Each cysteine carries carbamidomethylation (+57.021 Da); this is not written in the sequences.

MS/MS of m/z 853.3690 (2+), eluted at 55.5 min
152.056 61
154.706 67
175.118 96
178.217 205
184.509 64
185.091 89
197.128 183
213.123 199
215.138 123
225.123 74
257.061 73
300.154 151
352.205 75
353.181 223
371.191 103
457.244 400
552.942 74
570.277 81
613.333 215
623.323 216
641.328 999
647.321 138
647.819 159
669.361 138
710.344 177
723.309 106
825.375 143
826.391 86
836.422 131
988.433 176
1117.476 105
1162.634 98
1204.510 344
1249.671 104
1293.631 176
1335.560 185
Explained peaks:
175.118 y1
215.138 a2
225.123 b2-18
353.181 b3-18
371.191 b3
710.344 y6
825.375 y7
988.433 y8
1117.476 y9
1204.510 y10
Potential peptides:
#1 EIQMSEYDAATYER: 99%
Modifications: none
Molecular formula: C72H108N18O28S
Theoretical neutral mass: 1704.7301 Da
Matched intensity: 26%
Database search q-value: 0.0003
Species: Homo sapiens
Neutral mass: 1704.723 Da

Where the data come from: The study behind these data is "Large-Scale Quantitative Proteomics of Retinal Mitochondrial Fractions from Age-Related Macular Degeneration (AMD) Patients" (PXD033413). Material from Homo sapiens was analysed. The sample: material: retinal pigment epithelium, organelle-enriched fraction; clinical group: early AMD (Minnesota Grading System stage 2). Proteolytic enzyme: trypsin. Instrument of acquisition: Orbitrap Fusion Lumos.